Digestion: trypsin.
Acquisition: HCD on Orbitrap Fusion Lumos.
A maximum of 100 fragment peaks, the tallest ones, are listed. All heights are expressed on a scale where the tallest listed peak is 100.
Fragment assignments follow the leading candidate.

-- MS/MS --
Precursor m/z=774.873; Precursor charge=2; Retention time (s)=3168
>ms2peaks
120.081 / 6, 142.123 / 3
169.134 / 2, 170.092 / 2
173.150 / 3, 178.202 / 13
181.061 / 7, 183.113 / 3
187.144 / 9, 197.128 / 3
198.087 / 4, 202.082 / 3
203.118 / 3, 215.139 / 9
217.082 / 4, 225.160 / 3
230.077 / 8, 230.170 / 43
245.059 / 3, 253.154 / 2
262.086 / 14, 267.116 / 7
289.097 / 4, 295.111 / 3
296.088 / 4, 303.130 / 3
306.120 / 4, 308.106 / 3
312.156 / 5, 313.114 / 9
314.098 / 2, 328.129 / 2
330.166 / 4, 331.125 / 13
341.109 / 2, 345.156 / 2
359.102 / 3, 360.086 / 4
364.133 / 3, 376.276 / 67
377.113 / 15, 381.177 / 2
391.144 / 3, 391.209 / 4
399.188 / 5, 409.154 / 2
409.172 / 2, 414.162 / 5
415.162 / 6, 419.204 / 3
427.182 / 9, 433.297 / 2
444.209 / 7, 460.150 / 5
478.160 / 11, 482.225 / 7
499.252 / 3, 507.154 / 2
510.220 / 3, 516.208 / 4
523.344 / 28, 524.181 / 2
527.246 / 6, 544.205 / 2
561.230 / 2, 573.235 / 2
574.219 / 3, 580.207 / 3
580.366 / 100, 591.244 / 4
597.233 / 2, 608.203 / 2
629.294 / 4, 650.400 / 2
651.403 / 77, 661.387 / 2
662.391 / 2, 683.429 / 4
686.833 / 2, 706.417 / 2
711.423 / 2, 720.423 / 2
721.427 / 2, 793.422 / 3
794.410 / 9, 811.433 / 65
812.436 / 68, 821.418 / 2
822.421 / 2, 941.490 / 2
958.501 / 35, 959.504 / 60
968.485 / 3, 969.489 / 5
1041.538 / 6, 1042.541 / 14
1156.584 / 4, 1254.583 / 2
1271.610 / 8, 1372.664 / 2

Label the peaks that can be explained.
580.366 = y3, 651.403 = y4, 812.436 = y5 13C, 376.276 = y1, 811.433 = y5, 230.170 = tag ion, 958.501 = y6, 523.344 = y2, 377.113 = int. DNM(ox), 262.086 = int. NM(ox), 331.125 = int. TDN, 478.160 = int. TDNM(ox), 187.144 = a2, 215.139 = b2, 313.114 = int. TDN-H2O, 427.182 = b4-NH3, 794.410 = y5-NH3, 230.077 = int. DN, 444.209 = b4, 267.116 = int. M(ox)F-CO, 120.081 = Imm-F, 527.246 = b5-CH4SO, 1041.538 = y7-CH4SO, 312.156 = b3-H2O, 330.166 = b3, 217.082 = int. TD, 289.097 = int. C(cam)AG, 591.244 = b5, 197.128 = b2-H2O, 202.082 = int. DN-CO, 295.111 = int. M(ox)F, 574.219 = b5-NH3, 308.106 = int. FC(cam), 573.235 = b5-H2O, 409.154 = int. NM(ox)F, 524.181 = int. DNM(ox)F

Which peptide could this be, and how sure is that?
ITDNM(ox)FC(cam)AGFK(tmt)
Probability correct: 99%

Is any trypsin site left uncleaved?
The peptide contains none.

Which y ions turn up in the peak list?
y1, y2, y3, y4, y5 and y6.

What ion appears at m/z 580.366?
m/z 580.366, ion y3, the last 3 residues (GFK), charge 1+.

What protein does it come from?
Prothrombin (F2, P19221), residues 541 to 551.